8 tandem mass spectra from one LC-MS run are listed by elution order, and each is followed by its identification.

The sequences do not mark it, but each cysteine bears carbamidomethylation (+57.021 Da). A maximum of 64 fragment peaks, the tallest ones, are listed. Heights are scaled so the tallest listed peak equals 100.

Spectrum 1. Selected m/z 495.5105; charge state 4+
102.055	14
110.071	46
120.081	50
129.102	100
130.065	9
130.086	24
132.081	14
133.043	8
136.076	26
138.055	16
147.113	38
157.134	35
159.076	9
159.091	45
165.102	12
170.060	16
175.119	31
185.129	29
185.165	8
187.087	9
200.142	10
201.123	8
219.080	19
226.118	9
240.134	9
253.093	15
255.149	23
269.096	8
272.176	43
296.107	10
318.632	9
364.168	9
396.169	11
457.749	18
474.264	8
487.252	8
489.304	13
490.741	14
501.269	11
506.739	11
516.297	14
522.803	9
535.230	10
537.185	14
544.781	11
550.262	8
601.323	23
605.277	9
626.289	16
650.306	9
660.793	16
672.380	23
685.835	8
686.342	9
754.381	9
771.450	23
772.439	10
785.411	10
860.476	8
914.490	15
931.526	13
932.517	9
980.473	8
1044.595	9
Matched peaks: [(147.113, "y1"), (489.304, "y4"), (860.476, "y7"), (931.526, "y8"), (1044.595, "y9"), (522.803, "y9²⁺"), (129.102, "y1-H2O"), (130.086, "y1-NH3"), (914.490, "y8-NH3"), (457.749, "y8-NH3²⁺"), (272.176, "a2"), (501.269, "int. EKDK"), (537.185, "int. HDM[+15.9949]H"), (102.055, "imm(E)"), (110.071, "imm(H)"), (159.091, "imm(W)")]
Assignment: WIHDM[+15.9949]HVIANEKDKVK
Conf.: very likely, 90%
Other candidates: none
Calculated mass: 1978.0095 Da | Mass error: +1.7 ppm | Share of listed intensity explained: 38%

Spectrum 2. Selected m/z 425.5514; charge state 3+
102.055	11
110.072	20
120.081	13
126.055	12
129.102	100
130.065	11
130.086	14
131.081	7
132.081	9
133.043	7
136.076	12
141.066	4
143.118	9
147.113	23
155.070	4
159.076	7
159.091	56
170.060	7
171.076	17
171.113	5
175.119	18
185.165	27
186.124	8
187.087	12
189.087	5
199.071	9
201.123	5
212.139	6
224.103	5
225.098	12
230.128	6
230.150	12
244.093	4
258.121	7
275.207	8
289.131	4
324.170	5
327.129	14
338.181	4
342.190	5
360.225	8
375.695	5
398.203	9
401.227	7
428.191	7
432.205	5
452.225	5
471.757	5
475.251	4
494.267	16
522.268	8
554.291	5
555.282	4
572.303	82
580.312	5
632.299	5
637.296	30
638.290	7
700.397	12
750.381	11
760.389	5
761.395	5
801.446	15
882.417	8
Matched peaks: [(147.113, "y1"), (360.225, "y3"), (475.251, "y4"), (572.303, "y5"), (700.397, "y6"), (801.446, "y7"), (401.227, "y7²⁺"), (494.267, "y8²⁺"), (129.102, "y1-H2O"), (130.086, "y1-NH3"), (554.291, "y5-H2O"), (555.282, "y5-NH3"), (342.190, "y6-NH3²⁺"), (199.071, "b2-H2O"), (102.055, "a1"), (189.087, "a2"), (327.129, "int. PDN"), (159.091, "imm(W)")]
Assignment: ESAWTKPDNVK
Conf.: near certain, 99%
Other candidates: none
Calculated mass: 1273.6303 Da | Mass error: +1.6 ppm | Share of listed intensity explained: 49%

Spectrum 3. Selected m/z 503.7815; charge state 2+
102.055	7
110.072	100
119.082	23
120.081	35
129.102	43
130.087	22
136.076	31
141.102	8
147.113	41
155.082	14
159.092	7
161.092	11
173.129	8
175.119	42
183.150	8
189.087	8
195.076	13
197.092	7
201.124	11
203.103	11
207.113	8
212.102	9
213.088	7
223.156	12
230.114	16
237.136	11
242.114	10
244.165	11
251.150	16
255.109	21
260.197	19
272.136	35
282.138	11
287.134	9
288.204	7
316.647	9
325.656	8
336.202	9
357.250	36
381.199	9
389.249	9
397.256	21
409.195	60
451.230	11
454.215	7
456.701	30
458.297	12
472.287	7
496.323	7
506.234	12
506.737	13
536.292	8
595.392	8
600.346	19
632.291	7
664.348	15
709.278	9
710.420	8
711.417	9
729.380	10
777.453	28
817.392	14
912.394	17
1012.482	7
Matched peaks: [(147.113, "y1"), (260.197, "y2"), (357.250, "y3"), (458.297, "y4"), (777.453, "y7"), (230.114, "b2"), (287.134, "b3"), (129.102, "y1-H2O"), (130.087, "y1-NH3"), (212.102, "b2-H2O"), (213.088, "b2-NH3"), (136.076, "imm(Y)")]
Assignment: TQGYVTPIK
Conf.: near certain, 99%
Other candidates: none
Calculated mass: 1005.5495 Da | Mass error: -1.0 ppm | Share of listed intensity explained: 25%
Probably mixed in: DRHPGSFDIVHVK [z=3] - b2 272.136, b3 409.195, y5 595.392, y6 710.420, b8 912.394

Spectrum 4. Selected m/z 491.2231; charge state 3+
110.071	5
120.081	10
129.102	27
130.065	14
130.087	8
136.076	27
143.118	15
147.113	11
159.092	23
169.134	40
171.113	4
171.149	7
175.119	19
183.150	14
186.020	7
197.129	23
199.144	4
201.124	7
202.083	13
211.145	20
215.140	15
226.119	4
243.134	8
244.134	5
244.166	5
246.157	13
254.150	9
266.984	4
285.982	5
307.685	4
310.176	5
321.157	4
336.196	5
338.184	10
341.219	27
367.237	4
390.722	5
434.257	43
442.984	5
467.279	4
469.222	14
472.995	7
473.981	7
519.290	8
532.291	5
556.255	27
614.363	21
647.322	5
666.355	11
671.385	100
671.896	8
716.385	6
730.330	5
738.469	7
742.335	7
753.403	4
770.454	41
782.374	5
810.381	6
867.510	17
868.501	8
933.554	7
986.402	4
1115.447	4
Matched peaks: [(175.119, "y1"), (469.222, "y3"), (556.255, "y4"), (742.335, "y5"), (986.402, "y7"), (1115.447, "y8"), (730.330, "b6"), (201.124, "a2"), (120.081, "imm(F)"), (159.092, "imm(W)")]
Assignment: LDKEEDWSM[+15.9949]FR
Conf.: very likely, 90%
Other candidates: none
Calculated mass: 1470.6449 Da | Mass error: +1.7 ppm | Share of listed intensity explained: 15%

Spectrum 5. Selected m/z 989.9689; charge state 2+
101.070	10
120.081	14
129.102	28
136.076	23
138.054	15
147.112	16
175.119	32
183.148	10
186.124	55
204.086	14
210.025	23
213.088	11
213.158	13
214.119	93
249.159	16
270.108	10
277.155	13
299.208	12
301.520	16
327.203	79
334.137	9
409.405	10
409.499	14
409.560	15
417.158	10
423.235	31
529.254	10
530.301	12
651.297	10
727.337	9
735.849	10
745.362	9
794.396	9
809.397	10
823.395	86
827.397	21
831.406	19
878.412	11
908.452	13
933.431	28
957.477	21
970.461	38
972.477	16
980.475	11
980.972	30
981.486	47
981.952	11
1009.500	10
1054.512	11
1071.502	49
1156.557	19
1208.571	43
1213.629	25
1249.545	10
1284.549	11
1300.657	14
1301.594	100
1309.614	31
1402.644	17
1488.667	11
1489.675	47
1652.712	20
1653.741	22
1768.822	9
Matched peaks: [(175.119, "y1"), (423.235, "y3"), (823.395, "y7"), (970.461, "y8"), (1071.502, "y9"), (1208.571, "y10"), (1309.614, "y11"), (827.397, "y15²⁺"), (1768.822, "y16"), (933.431, "y17²⁺"), (908.452, "b9"), (1009.500, "b10"), (1156.557, "b11"), (183.148, "a2"), (980.972, "precursor-H2O²⁺"), (270.108, "int. PDG"), (120.081, "imm(F)")]
Assignment: LPDGSSLTHTFPSTDTFR
Conf.: very likely, 90%
Other candidates: none
Calculated mass: 1977.9432 Da | Mass error: -10.1 ppm | Share of listed intensity explained: 32%

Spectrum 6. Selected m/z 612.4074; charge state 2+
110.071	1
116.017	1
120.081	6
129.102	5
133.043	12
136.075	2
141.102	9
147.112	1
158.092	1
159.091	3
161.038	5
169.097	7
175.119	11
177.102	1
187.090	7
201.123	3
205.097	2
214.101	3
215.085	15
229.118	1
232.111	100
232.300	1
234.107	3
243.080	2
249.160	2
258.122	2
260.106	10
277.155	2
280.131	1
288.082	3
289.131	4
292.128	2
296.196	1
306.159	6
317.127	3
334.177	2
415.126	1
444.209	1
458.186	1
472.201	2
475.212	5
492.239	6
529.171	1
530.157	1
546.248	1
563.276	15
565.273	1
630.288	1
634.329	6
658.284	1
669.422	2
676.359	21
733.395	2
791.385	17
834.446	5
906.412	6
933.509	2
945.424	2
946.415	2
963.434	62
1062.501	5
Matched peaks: [(147.112, "y1"), (669.422, "y6"), (201.123, "b2"), (129.102, "y1-H2O"), (296.196, "b3-H2O")]
Assignment: ISLKLPVVLNK
Conf.: very likely, 90%
Other candidates: none
Calculated mass: 1222.8013 Da | Mass error: -0.9 ppm | Share of listed intensity explained: 3%
Probably mixed in: CVGDDIAWMR [z=2] - y1 175.119, b2 260.106, y2 306.159, b3 317.127, y3 492.239, y4 563.276, y5 676.359, y6 791.385, y7 906.412, y8 963.434, y9 1062.501

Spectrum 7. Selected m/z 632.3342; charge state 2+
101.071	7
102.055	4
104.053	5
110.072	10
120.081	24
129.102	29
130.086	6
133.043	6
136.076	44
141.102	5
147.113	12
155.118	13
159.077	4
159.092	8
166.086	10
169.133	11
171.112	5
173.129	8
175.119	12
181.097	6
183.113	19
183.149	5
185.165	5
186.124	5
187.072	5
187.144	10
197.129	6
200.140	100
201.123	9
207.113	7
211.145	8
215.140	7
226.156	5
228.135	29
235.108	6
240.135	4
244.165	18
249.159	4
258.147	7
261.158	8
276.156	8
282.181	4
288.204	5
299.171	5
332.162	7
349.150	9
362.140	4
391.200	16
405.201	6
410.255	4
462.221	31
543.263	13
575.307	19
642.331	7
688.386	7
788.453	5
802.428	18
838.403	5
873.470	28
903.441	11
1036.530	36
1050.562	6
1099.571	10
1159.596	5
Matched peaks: [(147.113, "y1"), (276.156, "y2"), (405.201, "y3"), (462.221, "y4"), (575.307, "y5"), (688.386, "y6"), (802.428, "y7"), (873.470, "y8"), (1036.530, "y9"), (228.135, "b2"), (391.200, "b3"), (129.102, "y1-H2O"), (130.086, "y1-NH3"), (258.147, "y2-H2O"), (200.140, "a2"), (159.077, "int. GE-CO"), (171.112, "int. LG"), (187.072, "int. GE"), (207.113, "int. YA-CO"), (235.108, "int. YA"), (299.171, "int. ANL"), (349.150, "int. YAN"), (102.055, "imm(E)"), (136.076, "imm(Y)")]
Assignment: NLYANLLGEEK
Conf.: near certain, 99%
Other candidates: none
Calculated mass: 1262.6507 Da | Mass error: +2.5 ppm | Share of listed intensity explained: 58%

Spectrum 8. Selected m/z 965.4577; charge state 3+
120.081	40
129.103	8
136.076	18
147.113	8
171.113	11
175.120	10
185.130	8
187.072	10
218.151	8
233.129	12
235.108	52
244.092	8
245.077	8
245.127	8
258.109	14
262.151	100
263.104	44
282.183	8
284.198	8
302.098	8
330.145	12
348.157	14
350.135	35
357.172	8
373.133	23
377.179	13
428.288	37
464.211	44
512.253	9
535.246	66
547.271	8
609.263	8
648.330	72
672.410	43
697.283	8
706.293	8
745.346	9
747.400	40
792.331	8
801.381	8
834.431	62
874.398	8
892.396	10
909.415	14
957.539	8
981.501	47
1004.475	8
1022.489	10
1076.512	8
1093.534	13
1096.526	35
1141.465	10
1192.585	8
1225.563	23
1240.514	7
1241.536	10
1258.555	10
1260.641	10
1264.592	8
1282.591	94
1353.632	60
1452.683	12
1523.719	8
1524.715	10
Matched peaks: [(175.120, "y1"), (262.151, "y2"), (377.179, "y3"), (464.211, "y4"), (535.246, "y5"), (648.330, "y6"), (747.400, "y7"), (834.431, "y8"), (981.501, "y9"), (1096.526, "y10"), (1225.563, "y11"), (1282.591, "y12"), (1353.632, "y13"), (1452.683, "y14"), (1523.719, "y15"), (263.104, "b2"), (350.135, "b3"), (697.283, "b6"), (245.127, "y2-NH3"), (1264.592, "y12-H2O"), (1141.465, "b11-H2O"), (1240.514, "b12-H2O"), (1524.715, "b15-NH3"), (235.108, "a2"), (171.113, "int. AV"), (185.130, "int. LA"), (187.072, "int. GE"), (245.077, "int. ED"), (258.109, "int. AGE"), (284.198, "int. VLA"), (302.098, "int. GED"), (330.145, "int. SPY-H2O"), (348.157, "int. SPY"), (373.133, "int. AGED"), (609.263, "int. PYSFN"), (120.081, "imm(F)"), (136.076, "imm(Y)")]
Assignment: DFSPYSFNGGSVLAVAGEDFSVIASDSR
Conf.: near certain, 99%
Other candidates: none
Calculated mass: 2893.3406 Da | Mass error: +3.7 ppm | Share of listed intensity explained: 77%

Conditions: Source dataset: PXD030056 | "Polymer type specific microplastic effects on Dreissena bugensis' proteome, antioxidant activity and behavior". The origin of the sample is Dreissena rostriformis bugensis. The proteins had been digested by trypsin. The instrument in this experiment was Q Exactive HF-X.